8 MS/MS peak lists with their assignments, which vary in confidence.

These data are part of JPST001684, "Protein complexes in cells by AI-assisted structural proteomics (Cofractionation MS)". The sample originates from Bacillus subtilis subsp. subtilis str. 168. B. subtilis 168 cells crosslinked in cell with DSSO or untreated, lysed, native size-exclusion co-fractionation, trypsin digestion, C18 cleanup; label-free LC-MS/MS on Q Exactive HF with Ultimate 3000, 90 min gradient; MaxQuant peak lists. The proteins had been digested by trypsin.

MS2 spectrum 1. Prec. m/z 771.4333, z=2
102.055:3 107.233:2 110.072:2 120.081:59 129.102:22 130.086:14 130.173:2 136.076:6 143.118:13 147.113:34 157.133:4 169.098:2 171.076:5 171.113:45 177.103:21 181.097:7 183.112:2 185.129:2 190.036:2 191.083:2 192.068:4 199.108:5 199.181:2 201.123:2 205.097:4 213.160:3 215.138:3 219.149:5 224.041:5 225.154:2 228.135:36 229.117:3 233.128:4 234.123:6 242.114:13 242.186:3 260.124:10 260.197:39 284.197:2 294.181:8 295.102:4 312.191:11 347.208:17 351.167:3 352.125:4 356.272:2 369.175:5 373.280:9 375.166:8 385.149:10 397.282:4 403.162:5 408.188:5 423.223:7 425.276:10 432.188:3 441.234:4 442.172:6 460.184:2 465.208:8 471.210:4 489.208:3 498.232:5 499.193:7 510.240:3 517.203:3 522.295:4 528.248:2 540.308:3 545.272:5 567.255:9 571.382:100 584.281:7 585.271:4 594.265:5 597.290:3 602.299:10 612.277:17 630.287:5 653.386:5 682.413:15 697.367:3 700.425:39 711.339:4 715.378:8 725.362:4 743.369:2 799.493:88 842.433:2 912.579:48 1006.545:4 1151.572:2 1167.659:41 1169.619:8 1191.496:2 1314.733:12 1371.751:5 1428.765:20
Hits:
- LGGFN(-17.03)GTIVEPTILK, 70%
- anything else, 30%
Assigned peaks:
147.113  y(1)
260.197  y(2)
373.280  y(3)
571.382  y(5)
700.425  y(6)
799.493  y(7)
912.579  y(8)
1167.659  y(11)
1314.733  y(12)
1371.751  y(13)
1428.765  y(14)
171.113  b(2)
228.135  b(3)
630.287  b(7)
743.369  b(8)
842.433  b(9)
129.102  y(1)-H2O
130.086  y(1)-NH3
242.186  y(2)-H2O
682.413  y(6)-H2O
612.277  b(7)-H2O
725.362  b(8)-H2O
1151.572  b(12)-H2O
143.118  a(2)
715.378  a(8)
177.103  internal-GF-CO
181.097  internal-PT-H2O
199.108  internal-PT
201.123  internal-VE-CO
205.097  internal-GF
213.160  internal-IV
215.138  internal-TI
229.117  internal-VE
294.181  internal-PTI-H2O
312.191  internal-PTI
369.175  internal-N(-17.03)GTI
403.162  internal-FN(-17.03)GT
425.276  internal-PTIL
441.234  internal-EPTI
102.055  imm. E
120.081  imm. F

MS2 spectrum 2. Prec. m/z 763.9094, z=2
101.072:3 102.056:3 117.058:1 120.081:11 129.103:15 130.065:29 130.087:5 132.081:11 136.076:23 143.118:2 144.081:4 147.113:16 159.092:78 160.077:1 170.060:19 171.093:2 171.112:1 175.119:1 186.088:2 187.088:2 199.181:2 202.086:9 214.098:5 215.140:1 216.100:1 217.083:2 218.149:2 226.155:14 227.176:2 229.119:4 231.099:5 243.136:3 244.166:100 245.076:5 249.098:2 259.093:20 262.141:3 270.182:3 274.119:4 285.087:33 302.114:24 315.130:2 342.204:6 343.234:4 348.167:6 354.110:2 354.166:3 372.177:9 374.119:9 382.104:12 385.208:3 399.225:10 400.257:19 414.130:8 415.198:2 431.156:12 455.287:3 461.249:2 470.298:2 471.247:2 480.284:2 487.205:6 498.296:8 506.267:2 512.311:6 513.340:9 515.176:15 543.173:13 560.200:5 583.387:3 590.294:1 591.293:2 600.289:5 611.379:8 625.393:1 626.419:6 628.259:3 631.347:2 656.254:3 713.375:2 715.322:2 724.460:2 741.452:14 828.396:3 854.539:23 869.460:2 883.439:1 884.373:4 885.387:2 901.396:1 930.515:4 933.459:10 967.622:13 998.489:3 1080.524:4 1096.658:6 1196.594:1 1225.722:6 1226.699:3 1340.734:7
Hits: no peptide assigned

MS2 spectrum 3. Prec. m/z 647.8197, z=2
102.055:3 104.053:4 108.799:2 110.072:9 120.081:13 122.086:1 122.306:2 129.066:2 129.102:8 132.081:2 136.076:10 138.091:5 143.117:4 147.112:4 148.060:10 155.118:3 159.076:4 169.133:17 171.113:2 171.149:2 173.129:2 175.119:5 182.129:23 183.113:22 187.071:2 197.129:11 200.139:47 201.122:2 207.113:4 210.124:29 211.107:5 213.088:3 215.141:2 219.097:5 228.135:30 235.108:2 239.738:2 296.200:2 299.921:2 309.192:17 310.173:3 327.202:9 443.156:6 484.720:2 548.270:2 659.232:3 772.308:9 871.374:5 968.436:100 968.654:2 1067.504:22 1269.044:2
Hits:
- QVVPVLTDAMAE with a sodium ion in place of a proton (+21.982 Da); the site is not settled, 90%
Assigned peaks:
148.060  y(1)
219.097  y(2)
659.232  y(6)
772.308  y(7)
968.436  y(9)
1067.504  y(10)
228.135  b(2)
327.202  b(3)
210.124  b(2)-H2O
211.107  b(2)-NH3
309.192  b(3)-H2O
310.173  b(3)-NH3
200.139  a(2)
169.133  internal-VP-CO
197.129  internal-VP
215.141  internal-LT
548.270  internal-PVLTD(+21.98)
102.055  imm. E
104.053  imm. M

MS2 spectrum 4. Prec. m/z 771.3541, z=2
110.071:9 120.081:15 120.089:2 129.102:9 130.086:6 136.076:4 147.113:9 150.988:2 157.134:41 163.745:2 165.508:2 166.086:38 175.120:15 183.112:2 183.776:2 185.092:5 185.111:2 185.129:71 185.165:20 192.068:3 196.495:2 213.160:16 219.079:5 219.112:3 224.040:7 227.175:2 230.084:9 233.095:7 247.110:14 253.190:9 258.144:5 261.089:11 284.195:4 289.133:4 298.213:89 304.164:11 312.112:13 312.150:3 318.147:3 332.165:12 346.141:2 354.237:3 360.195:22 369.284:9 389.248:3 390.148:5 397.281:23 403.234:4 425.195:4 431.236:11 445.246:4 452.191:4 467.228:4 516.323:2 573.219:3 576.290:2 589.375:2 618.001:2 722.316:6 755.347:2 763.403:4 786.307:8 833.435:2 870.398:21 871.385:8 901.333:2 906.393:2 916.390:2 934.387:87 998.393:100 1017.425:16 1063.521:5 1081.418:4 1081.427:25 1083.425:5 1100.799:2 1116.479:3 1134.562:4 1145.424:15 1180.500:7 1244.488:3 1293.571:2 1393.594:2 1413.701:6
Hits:
- AILVM(+15.99)PDTM(+31.99)SMER, 60%
- AILVM(+15.99)PDTMSM(+31.99)ER, 30%
The doubt is over which residue is modified.
Assigned peaks (best match):
175.120  y(1)
304.164  y(2)
786.307  y(6)
901.333  y(7)
998.393  y(8)
1145.424  y(9)
573.219  y(9)^2
1244.488  y(10)
185.129  b(2)
298.213  b(3)
397.281  b(4)
1081.427  y(9)-CH4SO
1180.500  y(10)-CH4SO
157.134  a(2)
369.284  a(4)
185.165  internal-LV-CO
213.160  internal-LV
219.079  internal-SM
227.175  internal-IL
233.095  internal-ME-CO
247.110  internal-VM(+15.99)
261.089  internal-ME
360.195  internal-LVM(+15.99)

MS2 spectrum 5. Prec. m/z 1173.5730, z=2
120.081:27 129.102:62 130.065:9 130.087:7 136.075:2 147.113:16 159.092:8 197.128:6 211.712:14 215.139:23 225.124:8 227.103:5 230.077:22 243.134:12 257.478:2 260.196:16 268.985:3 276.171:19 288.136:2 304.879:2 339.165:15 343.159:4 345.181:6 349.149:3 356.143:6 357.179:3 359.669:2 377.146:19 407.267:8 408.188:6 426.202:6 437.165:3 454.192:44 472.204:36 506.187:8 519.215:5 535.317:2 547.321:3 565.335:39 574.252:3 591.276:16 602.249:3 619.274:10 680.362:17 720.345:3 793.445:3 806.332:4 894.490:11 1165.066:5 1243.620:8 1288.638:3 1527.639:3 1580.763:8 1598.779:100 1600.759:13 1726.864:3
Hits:
- EINDFKPEEYWTIDGTFLK at M+1, 99%
Formula: C110H157N23O34 | Calculated monoisotopic mass: 2344.1263 Da
Assigned peaks:
147.113  y(1)
260.196  y(2)
407.267  y(3)
565.335  y(5)
680.362  y(6)
793.445  y(7)
894.490  y(8)
1243.620  y(10)
1598.779  y(13)
1726.864  y(14)
243.134  b(2)
357.179  b(3)
472.204  b(4)
619.274  b(5)
129.102  y(1)-H2O
130.087  y(1)-NH3
547.321  y(5)-H2O
1580.763  y(13)-H2O
225.124  b(2)-H2O
339.165  b(3)-H2O
454.192  b(4)-H2O
602.249  b(5)-NH3
215.139  a(2)
591.276  a(5)
227.103  internal-PE
230.077  internal-ND
276.171  internal-FK
288.136  internal-WT
343.159  internal-IND
356.143  internal-PEE
377.146  internal-NDF
806.332  internal-PEEYWT
120.081  imm. F
136.075  imm. Y
159.092  imm. W

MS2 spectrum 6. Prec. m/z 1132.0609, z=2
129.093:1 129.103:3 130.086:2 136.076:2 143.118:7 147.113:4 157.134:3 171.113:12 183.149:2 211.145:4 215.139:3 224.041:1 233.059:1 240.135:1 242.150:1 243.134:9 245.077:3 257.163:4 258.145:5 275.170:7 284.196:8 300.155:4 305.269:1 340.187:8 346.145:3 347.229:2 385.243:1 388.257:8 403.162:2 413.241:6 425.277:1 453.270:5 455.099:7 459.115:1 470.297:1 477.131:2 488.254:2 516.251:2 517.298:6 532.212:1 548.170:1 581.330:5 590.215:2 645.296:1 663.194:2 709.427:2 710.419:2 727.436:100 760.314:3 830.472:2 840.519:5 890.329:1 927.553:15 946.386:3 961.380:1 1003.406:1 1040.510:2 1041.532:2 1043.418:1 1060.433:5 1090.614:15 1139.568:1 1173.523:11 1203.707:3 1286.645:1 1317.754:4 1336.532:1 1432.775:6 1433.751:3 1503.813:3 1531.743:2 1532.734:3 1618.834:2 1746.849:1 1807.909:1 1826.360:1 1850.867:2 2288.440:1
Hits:
- AVIECEDADNLYSIPLELQK, 90%
Assigned peaks:
147.113  y(1)
275.170  y(2)
388.257  y(3)
517.298  y(4)
727.436  y(6)
840.519  y(7)
927.553  y(8)
1090.614  y(9)
1203.707  y(10)
1317.754  y(11)
1432.775  y(12)
1503.813  y(13)
1618.834  y(14)
1850.867  y(16)
171.113  b(2)
284.196  b(3)
413.241  b(4)
516.251  b(5)
645.296  b(6)
760.314  b(7)
946.386  b(9)
1060.433  b(10)
1173.523  b(11)
1746.849  b(16)
129.103  y(1)-H2O
130.086  y(1)-NH3
257.163  y(2)-H2O
258.145  y(2)-NH3
709.427  y(6)-H2O
710.419  y(6)-NH3
1043.418  b(10)-NH3
143.118  a(2)
385.243  a(4)
488.254  a(5)
183.149  internal-IP-CO
211.145  internal-IP
215.139  internal-IE-CO
233.059  internal-EC
242.150  internal-LQ
243.134  internal-IE
245.077  internal-ED
340.187  internal-PLE
346.145  internal-IEC
453.270  internal-IPLE
477.131  internal-ECED
581.330  internal-PLELQ
136.076  imm. Y

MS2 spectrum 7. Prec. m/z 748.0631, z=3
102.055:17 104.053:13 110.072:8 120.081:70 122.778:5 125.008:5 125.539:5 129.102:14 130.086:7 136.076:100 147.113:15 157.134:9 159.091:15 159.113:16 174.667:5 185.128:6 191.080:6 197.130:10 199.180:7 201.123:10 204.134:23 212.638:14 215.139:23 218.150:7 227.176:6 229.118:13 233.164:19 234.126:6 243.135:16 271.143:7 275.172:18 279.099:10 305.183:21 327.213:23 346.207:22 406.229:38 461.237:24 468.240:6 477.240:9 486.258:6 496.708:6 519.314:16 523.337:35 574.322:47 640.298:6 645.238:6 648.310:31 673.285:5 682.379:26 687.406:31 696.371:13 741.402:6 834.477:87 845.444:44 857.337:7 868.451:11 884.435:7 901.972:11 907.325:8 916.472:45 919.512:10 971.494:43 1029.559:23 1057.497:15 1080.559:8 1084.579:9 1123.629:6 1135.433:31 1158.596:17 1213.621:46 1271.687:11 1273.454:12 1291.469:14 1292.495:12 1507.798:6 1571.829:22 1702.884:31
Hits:
- RGIPVW(+31.99)TEIELAYYLTSAK, 90%
Formula: C104H160N24O31 | Calculated monoisotopic mass: 2241.1681 Da
Assigned peaks:
147.113  y(1)
218.150  y(2)
305.183  y(3)
406.229  y(4)
519.314  y(5)
682.379  y(6)
845.444  y(7)
916.472  y(8)
1029.559  y(9)
1158.596  y(10)
1271.687  y(11)
327.213  b(3)
212.638  b(4)^2
523.337  b(5)
741.402  b(6)
971.494  b(8)
486.258  b(8)^2
1084.579  b(9)
1213.621  b(10)
129.102  y(1)-H2O
130.086  y(1)-NH3
201.123  y(2)-NH3
477.240  b(8)-H2O^2
157.134  internal-LA-CO
185.128  internal-LA
197.130  internal-PV
215.139  internal-LT
243.135  internal-EI
102.055  imm. E
136.076  imm. Y
159.091  imm. W

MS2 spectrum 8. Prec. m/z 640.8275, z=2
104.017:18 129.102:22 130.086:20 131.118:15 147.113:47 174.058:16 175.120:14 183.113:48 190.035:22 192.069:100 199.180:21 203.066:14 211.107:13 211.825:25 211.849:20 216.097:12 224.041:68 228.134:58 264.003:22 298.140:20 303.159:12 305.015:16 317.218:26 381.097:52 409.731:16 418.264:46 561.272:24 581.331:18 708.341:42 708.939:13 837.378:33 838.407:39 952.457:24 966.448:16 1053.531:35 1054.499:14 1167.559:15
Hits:
- LNTNE(+14.02)NYTGLK, 85%
- anything else, 15%
Formula: C55H89N15O20 | Calculated monoisotopic mass: 1279.6408 Da
Assigned peaks:
147.113  y(1)
317.218  y(3)
418.264  y(4)
581.331  y(5)
952.457  y(8)
1053.531  y(9)
1167.559  y(10)
228.134  b(2)
129.102  y(1)-H2O
130.086  y(1)-NH3
211.107  b(2)-NH3